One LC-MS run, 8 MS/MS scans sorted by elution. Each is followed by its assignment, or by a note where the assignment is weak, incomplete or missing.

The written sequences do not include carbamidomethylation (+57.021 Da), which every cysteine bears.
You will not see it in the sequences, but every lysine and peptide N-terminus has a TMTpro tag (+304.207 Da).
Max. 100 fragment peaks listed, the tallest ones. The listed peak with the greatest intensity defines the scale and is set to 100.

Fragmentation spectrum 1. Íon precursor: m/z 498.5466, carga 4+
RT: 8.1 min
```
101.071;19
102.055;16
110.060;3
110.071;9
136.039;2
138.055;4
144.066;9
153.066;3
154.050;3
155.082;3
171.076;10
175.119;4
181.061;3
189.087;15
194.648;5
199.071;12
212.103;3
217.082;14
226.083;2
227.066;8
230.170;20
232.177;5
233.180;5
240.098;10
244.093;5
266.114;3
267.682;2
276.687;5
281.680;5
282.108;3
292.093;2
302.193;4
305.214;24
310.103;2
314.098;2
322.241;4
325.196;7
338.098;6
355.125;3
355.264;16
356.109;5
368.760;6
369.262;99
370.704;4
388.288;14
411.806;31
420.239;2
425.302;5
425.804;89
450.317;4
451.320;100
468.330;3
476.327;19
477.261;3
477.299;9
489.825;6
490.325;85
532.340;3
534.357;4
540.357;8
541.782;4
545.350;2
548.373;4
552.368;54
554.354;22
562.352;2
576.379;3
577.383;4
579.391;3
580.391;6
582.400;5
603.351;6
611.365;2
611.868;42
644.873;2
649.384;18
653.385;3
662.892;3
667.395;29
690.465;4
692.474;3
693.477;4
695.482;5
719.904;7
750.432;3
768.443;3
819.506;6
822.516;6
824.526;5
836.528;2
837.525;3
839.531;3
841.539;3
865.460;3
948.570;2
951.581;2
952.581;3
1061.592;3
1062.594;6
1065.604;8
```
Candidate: KIEQDTDTK at M+1
Confidence: firm
Elemental formula: C68[13C]21H151N15[15N]6O28; Monoisotopic mass: 1989.1564 Da; Matched intensity: 64%; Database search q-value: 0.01
Annotation:
* 101.07 = imm(Q)
* 102.06 = imm(E)
* 189.09 = DT-CO internal
* 199.07 = DT-H2O internal
* 217.08 = DT internal
* 244.09 = QD internal
* 267.68 = y2-H2O++
* 276.69 = y2++
* 305.21 = whole tag
* 325.20 = y3-H2O++
* 369.26 = b1++
* 425.80 = b2++
* 451.32 = y1
* 490.33 = b3++
* 534.36 = y2-H2O
* 545.35 = b4-H2O++
* 552.37 = y2
* 554.35 = b4++
* 603.35 = b5-NH3++
* 611.87 = b5++
* 649.38 = y3-H2O
* 653.39 = b6-H2O++
* 667.40 = y3
* 719.90 = b7++
* 750.43 = y4-H2O
* 768.44 = y4
* 865.46 = y5-H2O

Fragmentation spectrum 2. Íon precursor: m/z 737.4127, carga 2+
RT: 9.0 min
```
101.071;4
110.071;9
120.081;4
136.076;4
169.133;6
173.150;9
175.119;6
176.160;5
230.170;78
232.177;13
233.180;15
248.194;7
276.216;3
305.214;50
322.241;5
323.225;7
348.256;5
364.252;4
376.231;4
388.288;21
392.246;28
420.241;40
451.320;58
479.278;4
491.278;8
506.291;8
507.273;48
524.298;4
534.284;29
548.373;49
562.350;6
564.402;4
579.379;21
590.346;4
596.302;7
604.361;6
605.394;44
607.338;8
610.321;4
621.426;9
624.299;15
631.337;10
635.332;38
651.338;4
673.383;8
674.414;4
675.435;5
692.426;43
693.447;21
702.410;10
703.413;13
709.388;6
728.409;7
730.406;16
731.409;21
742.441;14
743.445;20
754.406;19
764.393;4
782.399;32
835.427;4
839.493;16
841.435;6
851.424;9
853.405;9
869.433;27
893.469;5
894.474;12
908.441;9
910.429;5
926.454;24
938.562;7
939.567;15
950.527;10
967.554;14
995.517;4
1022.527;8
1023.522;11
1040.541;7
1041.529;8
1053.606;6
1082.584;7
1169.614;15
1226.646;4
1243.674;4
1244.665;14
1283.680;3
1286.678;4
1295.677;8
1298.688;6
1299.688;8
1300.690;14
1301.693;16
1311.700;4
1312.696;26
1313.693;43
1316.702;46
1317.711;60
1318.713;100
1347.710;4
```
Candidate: SDQFSGPK
Confidence: firm
Elemental formula: C53[13C]14H106N12[15N]4O20; Monoisotopic mass: 1472.8120 Da; Matched intensity: 36%; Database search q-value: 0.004
Annotation:
* 101.07 = imm(Q)
* 120.08 = imm(F)
* 305.21 = whole tag
* 364.25 = a1
* 392.25 = b1
* 451.32 = y1
* 479.28 = a2
* 507.27 = b2
* 548.37 = y2
* 605.39 = y3
* 607.34 = a3
* 635.33 = b3
* 674.41 = y4-H2O
* 692.43 = y4
* 728.41 = parent-H2O++
* 754.41 = a4
* 764.39 = b4-H2O
* 782.40 = b4
* 839.49 = y5
* 841.44 = a5
* 851.42 = b5-H2O
* 869.43 = b5
* 908.44 = b6-H2O
* 926.45 = b6
* 950.53 = y6-NH3
* 967.55 = y6
* 1082.58 = y7

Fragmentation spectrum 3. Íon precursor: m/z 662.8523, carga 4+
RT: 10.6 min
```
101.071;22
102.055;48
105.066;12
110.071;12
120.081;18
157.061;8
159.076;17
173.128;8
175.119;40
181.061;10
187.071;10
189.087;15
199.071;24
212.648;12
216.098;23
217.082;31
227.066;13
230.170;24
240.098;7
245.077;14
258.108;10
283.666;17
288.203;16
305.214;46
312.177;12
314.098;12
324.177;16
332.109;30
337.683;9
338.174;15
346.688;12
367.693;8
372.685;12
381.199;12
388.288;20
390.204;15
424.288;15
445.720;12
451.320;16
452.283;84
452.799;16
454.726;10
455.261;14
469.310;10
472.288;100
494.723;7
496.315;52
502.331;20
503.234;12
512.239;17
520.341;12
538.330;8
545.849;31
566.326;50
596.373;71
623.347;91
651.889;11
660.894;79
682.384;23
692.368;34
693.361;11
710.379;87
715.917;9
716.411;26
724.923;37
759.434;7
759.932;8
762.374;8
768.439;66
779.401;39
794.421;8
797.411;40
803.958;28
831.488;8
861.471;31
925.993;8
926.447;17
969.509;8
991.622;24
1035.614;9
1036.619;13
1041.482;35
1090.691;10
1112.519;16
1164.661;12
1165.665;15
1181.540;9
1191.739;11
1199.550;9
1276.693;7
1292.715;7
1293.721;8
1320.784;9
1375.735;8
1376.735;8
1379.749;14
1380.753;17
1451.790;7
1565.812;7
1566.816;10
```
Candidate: FNGSSEDASQETVSKPSLR at M+1
Confidence: firm
Elemental formula: C100[13C]14H185N27[15N]4O40; Monoisotopic mass: 2646.3746 Da; Matched intensity: 77%; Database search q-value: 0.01
Annotation:
* 101.07 = imm(Q)
* 102.06 = imm(E)
* 120.08 = imm(F)
* 159.08 = AS internal
* 175.12 = y1
* 187.07 = DA internal
* 189.09 = SE-CO internal
* 199.07 = SE-H2O internal
* 216.10 = SQ internal
* 217.08 = SE internal
* 227.07 = ED-H2O internal
* 240.10 = QE-H2O internal
* 245.08 = ED internal
* 258.11 = QE internal
* 288.20 = y2
* 305.21 = whole tag
* 314.10 = SED-H2O internal
* 332.11 = SED internal
* 424.29 = a1
* 452.28 = b1
* 452.80 = y5++
* 455.26 = y4-NH3
* 472.29 = y4
* 496.32 = y6++
* 502.33 = SK-H2O internal
* 520.34 = SK internal
* 538.33 = a2
* 545.85 = y7++
* 566.33 = b2
* 596.37 = y8++
* 623.35 = b3
* 651.89 = y9-H2O++
* 660.89 = y9++
* 682.38 = a4
* 692.37 = b4-H2O
* 710.38 = b4
* 715.92 = y10-H2O++
* 716.41 = y10-NH3++
* 724.92 = y10++
* 759.43 = y11-H2O++
* 759.93 = y11-NH3++
* 768.44 = y11++
* 779.40 = b5-H2O
* 797.41 = b5
* 803.96 = y12++
* 861.47 = y13++
* 925.99 = y14++
* 926.45 = b6
* 969.51 = y15++
* 991.62 = y6
* 1041.48 = b7
* 1090.69 = y7
* 1112.52 = b8
* 1181.54 = b9-H2O
* 1191.74 = y8
* 1199.55 = b9
* 1320.78 = y9

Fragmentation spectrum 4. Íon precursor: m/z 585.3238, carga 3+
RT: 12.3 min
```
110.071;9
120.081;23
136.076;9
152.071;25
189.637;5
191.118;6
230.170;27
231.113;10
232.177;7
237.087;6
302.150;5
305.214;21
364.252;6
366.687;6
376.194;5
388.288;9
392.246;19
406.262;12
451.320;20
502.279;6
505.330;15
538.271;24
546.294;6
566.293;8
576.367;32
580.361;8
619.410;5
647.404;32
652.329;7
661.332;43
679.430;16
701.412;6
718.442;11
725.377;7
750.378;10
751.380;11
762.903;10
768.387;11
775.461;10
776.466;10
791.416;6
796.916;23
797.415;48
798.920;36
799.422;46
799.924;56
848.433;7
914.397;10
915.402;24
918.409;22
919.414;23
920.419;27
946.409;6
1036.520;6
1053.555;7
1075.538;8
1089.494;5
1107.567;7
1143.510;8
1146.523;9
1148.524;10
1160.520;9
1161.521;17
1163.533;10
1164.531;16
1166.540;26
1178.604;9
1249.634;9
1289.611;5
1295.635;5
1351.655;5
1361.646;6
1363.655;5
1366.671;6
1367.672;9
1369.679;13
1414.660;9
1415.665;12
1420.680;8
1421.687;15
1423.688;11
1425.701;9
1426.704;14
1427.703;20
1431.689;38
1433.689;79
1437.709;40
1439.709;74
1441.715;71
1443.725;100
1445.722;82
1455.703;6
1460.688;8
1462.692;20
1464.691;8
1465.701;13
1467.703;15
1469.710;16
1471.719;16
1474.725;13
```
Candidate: SLAAAGYDVEK and a sodium ion in place of a proton (+21.982 Da), position not fixed by the fragments
Confidence: tentative
Annotation:
* 136.08 = imm(Y)
* 305.21 = whole tag
* 364.25 = a1
* 392.25 = b1
* 451.32 = y1
* 505.33 = b2
* 576.37 = b3
* 580.36 = y2
* 619.41 = a4
* 647.40 = b4
* 679.43 = y3
* 718.44 = b5
* 775.46 = b6
* 1036.52 = y6
* 1075.54 = b8
* 1107.57 = y7
* 1178.60 = y8
* 1249.63 = y9

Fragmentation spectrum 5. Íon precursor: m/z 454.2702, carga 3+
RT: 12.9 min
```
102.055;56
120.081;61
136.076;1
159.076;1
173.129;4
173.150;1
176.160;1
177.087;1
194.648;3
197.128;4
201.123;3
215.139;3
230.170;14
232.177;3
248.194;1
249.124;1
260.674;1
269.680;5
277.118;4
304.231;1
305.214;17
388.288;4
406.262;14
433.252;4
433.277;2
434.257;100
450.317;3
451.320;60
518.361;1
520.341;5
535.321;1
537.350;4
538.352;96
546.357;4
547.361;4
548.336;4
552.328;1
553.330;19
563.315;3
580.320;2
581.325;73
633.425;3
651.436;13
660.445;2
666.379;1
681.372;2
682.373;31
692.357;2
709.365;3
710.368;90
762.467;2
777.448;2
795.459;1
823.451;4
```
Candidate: TSDTLSK at M+1
Confidence: tentative
Annotation:
* 173.13 = LS-CO internal
* 197.13 = TL-H2O internal
* 201.12 = LS internal
* 215.14 = TL internal
* 260.67 = y2-H2O++
* 269.68 = y2++
* 305.21 = whole tag
* 406.26 = b1
* 434.26 = y5++
* 451.32 = y1
* 520.34 = y2-H2O
* 538.35 = y2
* 633.43 = y3-H2O
* 651.44 = y3
* 681.37 = a4
* 682.37 = a4 isotope
* 709.37 = b4
* 710.37 = b4 isotope

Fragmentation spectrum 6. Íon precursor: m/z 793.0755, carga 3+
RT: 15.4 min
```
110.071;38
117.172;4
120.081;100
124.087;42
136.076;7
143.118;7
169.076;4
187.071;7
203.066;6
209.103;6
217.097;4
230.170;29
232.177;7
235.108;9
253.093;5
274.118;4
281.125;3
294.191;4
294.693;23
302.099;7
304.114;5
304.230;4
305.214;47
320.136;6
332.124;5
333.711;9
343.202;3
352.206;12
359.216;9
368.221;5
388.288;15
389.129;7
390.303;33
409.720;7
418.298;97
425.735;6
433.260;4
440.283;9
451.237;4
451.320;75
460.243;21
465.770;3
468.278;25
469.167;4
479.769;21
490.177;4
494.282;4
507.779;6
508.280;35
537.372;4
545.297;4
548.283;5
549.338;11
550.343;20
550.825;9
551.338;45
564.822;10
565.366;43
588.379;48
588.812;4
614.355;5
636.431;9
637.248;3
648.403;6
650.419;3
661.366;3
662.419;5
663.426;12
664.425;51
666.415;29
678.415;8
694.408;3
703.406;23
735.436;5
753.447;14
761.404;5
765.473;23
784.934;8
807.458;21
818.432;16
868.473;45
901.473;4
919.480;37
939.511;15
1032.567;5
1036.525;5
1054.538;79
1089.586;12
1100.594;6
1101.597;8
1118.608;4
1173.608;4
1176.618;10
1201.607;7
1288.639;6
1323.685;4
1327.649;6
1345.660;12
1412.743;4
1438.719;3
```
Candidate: unknown

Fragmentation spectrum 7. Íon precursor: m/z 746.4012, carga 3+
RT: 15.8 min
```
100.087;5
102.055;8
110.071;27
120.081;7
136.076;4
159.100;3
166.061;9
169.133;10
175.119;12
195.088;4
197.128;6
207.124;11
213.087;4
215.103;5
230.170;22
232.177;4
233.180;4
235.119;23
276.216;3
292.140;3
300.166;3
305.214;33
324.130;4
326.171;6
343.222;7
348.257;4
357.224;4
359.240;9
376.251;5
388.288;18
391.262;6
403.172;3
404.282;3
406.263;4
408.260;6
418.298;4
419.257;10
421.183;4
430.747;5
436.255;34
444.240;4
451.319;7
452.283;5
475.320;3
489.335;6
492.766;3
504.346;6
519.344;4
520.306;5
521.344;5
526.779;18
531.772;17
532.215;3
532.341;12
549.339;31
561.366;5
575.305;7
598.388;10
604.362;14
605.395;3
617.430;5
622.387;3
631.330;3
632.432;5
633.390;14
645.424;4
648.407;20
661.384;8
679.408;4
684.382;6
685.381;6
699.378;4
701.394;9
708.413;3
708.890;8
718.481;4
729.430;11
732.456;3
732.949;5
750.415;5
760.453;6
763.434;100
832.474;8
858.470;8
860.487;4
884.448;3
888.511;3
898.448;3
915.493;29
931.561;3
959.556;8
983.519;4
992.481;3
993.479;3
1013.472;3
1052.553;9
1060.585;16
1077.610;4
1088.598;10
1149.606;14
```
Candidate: MIVDPVEPHGEMKF
Confidence: firm
Elemental formula: C89[13C]14H163N19[15N]4O27S2; Monoisotopic mass: 2236.1881 Da; Matched intensity: 55%; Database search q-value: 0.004
Annotation:
* 102.06 = imm(E)
* 110.07 = imm(H)
* 120.08 = imm(F)
* 169.13 = PV-CO internal
* 195.09 = HG internal
* 197.13 = PV internal
* 207.12 = PH-CO internal
* 213.09 = DP internal
* 215.10 = VD internal
* 235.12 = PH internal
* 292.14 = PHG internal
* 305.21 = whole tag
* 324.13 = HGE internal
* 326.17 = PVE internal
* 408.26 = a1
* 421.18 = EPHG internal
* 436.26 = b1
* 521.34 = a2
* 526.78 = y6++
* 549.34 = b2
* 575.31 = y7++
* 598.39 = y2
* 648.41 = b3
* 729.43 = y3
* 750.42 = GEMK internal
* 763.43 = b4
* 858.47 = y4
* 860.49 = b5
* 915.49 = y5
* 931.56 = a6
* 959.56 = b6
* 1052.55 = y6
* 1088.60 = b7
* 1149.61 = y7

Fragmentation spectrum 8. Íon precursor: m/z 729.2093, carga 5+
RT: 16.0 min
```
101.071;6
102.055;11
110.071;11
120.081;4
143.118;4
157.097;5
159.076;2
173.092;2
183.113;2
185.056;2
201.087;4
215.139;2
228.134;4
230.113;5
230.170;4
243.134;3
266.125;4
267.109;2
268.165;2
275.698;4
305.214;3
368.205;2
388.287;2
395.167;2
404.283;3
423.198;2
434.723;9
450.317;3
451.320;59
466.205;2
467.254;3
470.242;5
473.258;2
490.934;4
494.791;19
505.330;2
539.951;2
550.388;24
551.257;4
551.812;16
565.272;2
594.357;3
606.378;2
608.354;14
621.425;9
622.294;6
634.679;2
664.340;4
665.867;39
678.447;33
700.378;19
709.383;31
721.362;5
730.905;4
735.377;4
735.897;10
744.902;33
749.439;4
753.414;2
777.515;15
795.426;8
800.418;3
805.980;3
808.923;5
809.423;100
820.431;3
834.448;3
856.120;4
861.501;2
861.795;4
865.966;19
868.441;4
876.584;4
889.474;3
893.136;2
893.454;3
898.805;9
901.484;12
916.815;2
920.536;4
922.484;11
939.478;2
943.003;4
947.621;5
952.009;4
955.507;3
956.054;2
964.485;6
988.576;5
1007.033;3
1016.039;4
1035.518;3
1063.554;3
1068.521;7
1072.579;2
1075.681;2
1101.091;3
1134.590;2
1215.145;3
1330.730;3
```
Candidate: RLEVADGGLDSAELATQLGVEHQAVVGAVK at M+1
Confidence: firm
Elemental formula: C146[13C]14H268N40[15N]4O51; Monoisotopic mass: 3640.0081 Da; Matched intensity: 80%; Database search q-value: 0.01
Annotation:
* 101.07 = imm(Q)
* 102.06 = imm(E)
* 110.07 = imm(H)
* 157.10 = GV internal
* 159.08 = SA internal
* 173.09 = AT internal
* 201.09 = AE internal
* 215.14 = LE-CO internal
* 228.13 = GGL internal
* 230.11 = TQ internal
* 243.13 = LE internal
* 266.13 = HQ internal
* 267.11 = EH internal
* 275.70 = y2++
* 305.21 = whole tag
* 395.17 = EHQ internal
* 423.20 = GVEH internal
* 451.32 = y1
* 466.21 = EHQA internal
* 494.79 = b6++
* 550.39 = y2
* 551.81 = b8++
* 608.35 = b9++
* 621.43 = y3
* 665.87 = b10++
* 678.45 = y4
* 700.38 = b11-H2O++
* 709.38 = b11++
* 735.90 = b12-H2O++
* 744.90 = b12++
* 749.44 = y12++
* 777.52 = y5
* 800.42 = b13-H2O++
* 805.98 = y13++
* 809.42 = b13++
* 856.12 = b22+++
* 861.50 = y14-NH3++
* 865.97 = b14++
* 876.58 = y6
* 898.81 = b23+++
* 901.48 = b15++
* 920.54 = y15++
* 922.48 = b24+++
* 943.00 = b16-H2O++
* 947.62 = y7
* 952.01 = b16++
* 955.51 = b25+++
* 956.05 = y16++
* 988.58 = b6
* 1007.03 = b17-H2O++
* 1016.04 = b17++
* 1072.58 = b18++
* 1075.68 = y8
* 1101.09 = b19++
* 1215.15 = b21++
* 1330.73 = b10

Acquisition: Sample species: Mus musculus. Conditions of this sample: material: hematopoietic progenitor cells; extract: total proteome; mixed genotypes: Csnk1a1 wild type, heterozygous floxed, haploinsufficient, E98V mutant; fraction: 28. The peptides come from proteins digested with trypsin. Fragmentation: HCD; instrument: Orbitrap Exploris 480.